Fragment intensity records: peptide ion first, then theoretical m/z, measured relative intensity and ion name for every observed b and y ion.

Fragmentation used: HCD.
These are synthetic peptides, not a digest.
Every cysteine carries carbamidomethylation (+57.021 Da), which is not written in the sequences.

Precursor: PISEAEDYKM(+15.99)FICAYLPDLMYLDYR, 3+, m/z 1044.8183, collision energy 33
175.119 22 y1
211.144 25 b2
298.176 18 b3
338.182 73 y2
427.219 9 b4
453.209 7 y3
498.256 11 b5
566.293 7 y4
627.298 12 b6
729.357 10 y5
742.325 11 b7
860.397 8 y6
905.389 9 b8
973.481 28 y7
974.447 14 b16^2+
1033.484 14 b9
1088.508 11 y8
1185.561 100 y9
1202.549 12 b20^2+
1298.645 18 y10
1461.655 9 y23^2+
1461.708 9 y11
1692.776 8 y13

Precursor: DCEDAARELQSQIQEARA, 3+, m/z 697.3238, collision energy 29
246.156 7 y2
276.065 59 b2
287.651 4 y5^2+
317.193 25 y3
344.193 5 y6^2+
405.107 15 b3
408.222 1 y7^2+
409.659 4 b7^2+
446.236 26 y4
451.738 4 y8^2+
474.180 16 b8^2+
515.767 3 y9^2+
520.134 11 b4
530.722 8 b9^2+
574.294 87 y5
591.172 6 b5
594.751 15 b10^2+
638.267 8 b11^2+
662.209 3 b6
687.378 61 y6
702.296 4 b12^2+
714.881 14 y12^2+
750.400 30 y13^2+
758.838 4 b13^2+
785.918 39 y14^2+
815.437 18 y7
818.310 5 b7
843.432 75 y15^2+
902.469 49 y8
907.953 100 y16^2+
947.352 17 b8
1030.528 12 y9
1060.436 21 b9
1188.495 10 b10
1275.527 3 b11
1403.586 3 b12

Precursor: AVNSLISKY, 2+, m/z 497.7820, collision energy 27
171.113 41 b2
182.081 11 y1
285.156 11 b3
310.176 15 y2
312.192 1 y5^2+
355.708 1 y6^2+
372.188 8 b4
397.208 33 y3
407.245 1 b8^2+
412.729 4 y7^2+
462.263 2 y8^2+
485.272 7 b5
510.292 36 y4
598.356 4 b6
623.376 18 y5
685.388 2 b7
710.408 26 y6
813.483 1 b8
824.451 100 y7
923.520 3 y8

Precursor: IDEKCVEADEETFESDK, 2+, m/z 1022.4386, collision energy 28
147.113 8 y1
229.118 11 b2
262.140 8 y2
349.172 29 y3
358.161 17 b3
478.214 16 y4
486.256 15 b4
625.283 13 y5
646.286 37 b5
726.330 19 y6
745.355 29 b6
843.862 36 y14^2+
855.373 11 y7
874.398 21 b7
908.383 100 y15^2+
945.435 12 b8
949.386 5 b16^2+
965.897 17 y16^2+
984.416 27 y8
1060.462 15 b9
1099.443 24 y9
1170.480 38 y10
1189.504 4 b10
1299.522 58 y11
1318.547 7 b11
1398.591 27 y12
1419.594 2 b12
1558.621 36 y13
1566.663 4 b13
1695.705 2 b14

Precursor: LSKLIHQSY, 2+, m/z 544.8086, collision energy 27
182.081 32 y1
201.123 26 b2
269.113 42 y2
329.218 21 b3
346.726 4 b6^2+
397.172 28 y3
410.756 49 b7^2+
442.302 47 b4
444.751 65 y7^2+
454.272 57 b8^2+
488.267 86 y8^2+
534.231 100 y4
555.386 37 b5
647.315 38 y5
692.445 56 b6
760.399 56 y6
820.504 23 b7
888.494 48 y7
907.536 7 b8
975.526 49 y8

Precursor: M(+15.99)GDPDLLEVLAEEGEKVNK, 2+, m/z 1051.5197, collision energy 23
261.156 10 y2
320.091 14 b3
360.224 10 y3
645.255 10 b6
674.383 11 y6
758.339 11 b7
803.426 6 y7
887.382 10 b8
891.978 100 y16^2+
932.468 11 y8
986.450 14 b9
1003.505 21 y9
1116.589 14 y10
1428.656 6 b13
1457.785 8 y13
1782.948 11 y16

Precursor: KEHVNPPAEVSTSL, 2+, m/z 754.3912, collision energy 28
110.071 7 Imm-H
132.102 5 y1
219.134 68 y2
320.182 15 y3
395.204 13 b3
407.214 16 y4
437.233 8 b8^2+
494.272 40 b4
501.754 54 b9^2+
506.282 6 y5
551.288 66 b10^2+
594.804 44 b11^2+
608.315 100 b5
645.328 34 b12^2+
688.844 35 b13^2+
690.344 10 y13^2+
705.368 9 b6
803.415 14 y8
873.458 22 b8
900.467 99 y9
1002.500 50 b9
1014.510 13 y10
1101.569 65 b10
1188.601 21 b11
1289.648 9 b12

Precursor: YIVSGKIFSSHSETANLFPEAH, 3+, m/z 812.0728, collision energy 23
156.077 55 y1
227.114 30 y2
277.155 75 b2
376.223 16 b3
453.209 100 y4
463.255 7 b4
600.278 33 y5
610.327 13 b11^2+
648.372 3 b6
653.843 14 b12^2+
676.815 8 y12^2+
713.362 6 y6
718.364 18 b13^2+
761.456 6 b7
763.847 5 y14^2+
768.888 16 b14^2+
804.407 20 b15^2+
827.405 21 y7
837.381 11 y15^2+
861.428 31 b16^2+
893.923 11 y16^2+
898.442 13 y8
917.970 40 b17^2+
957.971 5 y17^2+
986.482 17 y18^2+
991.505 40 b18^2+
999.489 16 y9
1029.998 43 y19^2+
1040.031 3 b19^2+
1079.532 68 y20^2+
1082.588 5 b10
1104.552 10 b20^2+
1128.532 9 y10
1140.071 17 b21^2+
1215.564 14 y11
1607.806 4 b15

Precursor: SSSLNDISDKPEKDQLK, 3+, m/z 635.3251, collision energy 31
147.113 9 y1
175.071 33 b2
260.197 4 y2
262.103 9 b3
375.187 3 b4
388.255 7 y3
429.240 9 y7^2+
489.230 2 b5
493.287 14 y8^2+
503.282 3 y4
550.801 4 y9^2+
594.317 30 y10^2+
604.257 6 b6
631.377 3 y5
650.859 27 y11^2+
701.346 2 b13^2+
708.372 37 y12^2+
717.341 1 b7
765.394 100 y13^2+
821.936 39 y14^2+
857.473 29 y7
865.452 88 y15^2+
908.968 10 y16^2+
985.568 4 y8
1100.595 2 y9
1187.627 7 y10

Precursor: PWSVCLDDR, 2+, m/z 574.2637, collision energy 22
175.119 6 y1
284.139 51 b2
290.146 25 y2
371.171 11 b3
405.173 3 y3
470.240 6 b4
518.257 3 y4
525.737 7 y8^2+
630.270 1 b5
678.288 22 y5
743.354 1 b6
777.356 15 y6
858.381 18 b7
864.388 100 y7
973.408 4 b8
1050.467 19 y8

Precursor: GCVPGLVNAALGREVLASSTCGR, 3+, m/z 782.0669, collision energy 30
175.119 1 y1
218.059 24 b2
317.128 6 b3
580.251 1 y5
584.286 1 b6
646.822 3 y12^2+
667.283 3 y6
703.364 1 y13^2+
738.320 2 y7
738.883 4 y14^2+
774.402 4 y15^2+
831.423 13 y16^2+
880.957 12 y17^2+
937.499 5 y18^2+
966.010 9 y19^2+
1014.536 100 y20^2+
1064.071 6 y21^2+
1079.515 1 y10

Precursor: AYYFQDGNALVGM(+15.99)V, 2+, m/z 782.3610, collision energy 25
118.086 3 y1
235.108 25 b2
265.122 37 y2
322.143 100 y3
398.171 37 b3
421.212 50 y4
534.296 18 y5
545.239 10 b4
605.333 10 y6
673.298 9 b5
788.325 7 b6
891.424 9 y9
1019.483 7 y10
1030.427 34 b9
1143.510 22 b10
1242.579 13 b11

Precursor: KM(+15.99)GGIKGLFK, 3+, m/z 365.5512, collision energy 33
147.113 69 y1
204.136 3 y3^2+
252.136 4 b5^2+
276.138 4 b2
294.181 89 y2
296.694 6 y5^2+
333.159 2 b3
344.694 3 b7^2+
381.747 3 y7^2+
390.181 17 b4
407.265 10 y3
410.258 20 y8^2+
464.287 100 y4
483.776 5 y9^2+
503.265 18 b5
592.382 27 y5
631.360 4 b6
688.381 3 b7
705.466 2 y6
762.487 3 y7
819.509 5 y8

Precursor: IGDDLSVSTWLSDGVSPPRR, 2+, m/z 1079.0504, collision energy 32
175.119 22 y1
401.167 8 b4
525.326 10 y4
601.283 5 b6
612.358 8 y5
685.862 7 y12^2+
729.378 5 y13^2+
768.448 100 y7
822.429 4 y15^2+
878.971 82 y16^2+
936.484 55 y17^2+
970.506 5 y9
993.998 8 y18^2+
1022.508 13 y19^2+
1074.510 7 b10
1389.653 15 b13
1457.750 5 y13